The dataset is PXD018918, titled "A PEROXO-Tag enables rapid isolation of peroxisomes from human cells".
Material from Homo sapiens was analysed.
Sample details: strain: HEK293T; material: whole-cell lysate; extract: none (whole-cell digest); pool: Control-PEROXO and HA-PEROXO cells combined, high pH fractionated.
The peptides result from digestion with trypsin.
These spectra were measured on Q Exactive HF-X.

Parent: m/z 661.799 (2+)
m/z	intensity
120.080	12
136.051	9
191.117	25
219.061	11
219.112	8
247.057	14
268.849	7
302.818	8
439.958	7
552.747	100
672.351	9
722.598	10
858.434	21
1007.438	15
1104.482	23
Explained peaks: 672.35 y6 | 858.43 y7 | 1007.44 y8 | 1104.48 y9 | 552.75 y9(2+) | 219.11 b2 | 191.12 a2 | 219.06 internal PC[+45.9877]-CO | 247.06 internal PC[+45.9877] | 120.08 imm F
Top hit: AFPC[+45.9877]WDEPAIK
Estimated confidence: 90%
Explained intensity: 85%; Bond coverage: 4 of 10; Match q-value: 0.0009; Organism: Homo sapiens; Observed mass: 1321.583 Da